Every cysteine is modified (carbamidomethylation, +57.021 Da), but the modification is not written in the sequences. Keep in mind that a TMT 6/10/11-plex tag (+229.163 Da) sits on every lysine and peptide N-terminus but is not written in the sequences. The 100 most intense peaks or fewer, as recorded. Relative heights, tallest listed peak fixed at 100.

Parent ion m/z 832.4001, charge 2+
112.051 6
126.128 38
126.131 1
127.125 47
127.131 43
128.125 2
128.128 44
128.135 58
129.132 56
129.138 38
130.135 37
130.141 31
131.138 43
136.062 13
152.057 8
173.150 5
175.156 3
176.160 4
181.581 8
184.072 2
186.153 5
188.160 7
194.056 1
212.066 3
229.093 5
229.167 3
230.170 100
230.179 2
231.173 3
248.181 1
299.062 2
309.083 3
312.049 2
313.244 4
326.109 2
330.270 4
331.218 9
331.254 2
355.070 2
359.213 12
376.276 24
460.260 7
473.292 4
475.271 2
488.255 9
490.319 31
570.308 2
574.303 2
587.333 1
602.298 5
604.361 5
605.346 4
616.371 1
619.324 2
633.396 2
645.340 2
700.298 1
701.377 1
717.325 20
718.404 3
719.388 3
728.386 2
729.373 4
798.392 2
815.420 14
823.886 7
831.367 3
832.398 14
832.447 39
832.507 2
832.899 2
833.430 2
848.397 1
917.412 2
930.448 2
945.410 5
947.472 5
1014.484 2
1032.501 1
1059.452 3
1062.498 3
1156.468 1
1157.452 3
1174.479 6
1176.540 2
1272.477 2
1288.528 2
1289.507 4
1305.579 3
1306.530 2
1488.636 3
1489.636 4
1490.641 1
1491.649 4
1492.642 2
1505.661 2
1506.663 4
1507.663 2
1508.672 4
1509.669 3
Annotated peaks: tag reporter at 126.128; tag reporter at 126.131; tag reporter at 127.125; tag reporter at 127.131; tag reporter at 128.125; tag reporter at 128.128; tag reporter at 128.135; tag reporter at 129.132; tag reporter at 129.138; tag reporter at 130.135; tag reporter at 130.141; tag reporter at 131.138; int NN at 229.093; whole tag at 230.170; whole tag M+1 at 231.173; a1 at 331.218; b1 at 359.213; y1 at 376.276; a2 at 460.260; y2-NH3 at 473.292; b2 at 488.255; y2 at 490.319; a3 at 574.303; y3-H2O at 587.333; b3 at 602.298; y3 at 605.346; b4-NH3 at 700.298; y4-H2O at 701.377; b4 at 717.325; y4 at 719.388; y5-H2O at 815.420; precursor-NH3^2+ at 823.886; precursor^2+ at 832.398; precursor^2+ M+1 at 832.899; a6 at 917.412; y6-NH3 at 930.448; b6 at 945.410; y6 at 947.472; b7 at 1059.452; y7 at 1062.498; b8-H2O at 1156.468; b8-NH3 at 1157.452; b8 at 1174.479; y8 at 1176.540; b9 at 1288.528; y9 at 1305.579
Likeliest peptide: EENDNNNDNK
P(correct): 99%
Other possibilities: none close
Modified residues: only the fixed ones
Monoisotopic mass: 1662.7851 Da
Precursor error: +0.3 ppm
Matched intensity: 79%
Cleavages seen: 8 of 9
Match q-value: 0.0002
From protein: Rhoptry protein (PF3D7_1229300, Q8I5C6)
Protein positions: 52-61
Species: Plasmodium falciparum
Precursor neutral mass: 1662.786 Da
Residues the ladder does not order: none

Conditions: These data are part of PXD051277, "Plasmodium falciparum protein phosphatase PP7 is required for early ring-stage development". Species of origin: Plasmodium falciparum 3D7. For digestion, trypsin was used. Peptides were fragmented with HCD and the spectra were recorded on Orbitrap Eclipse.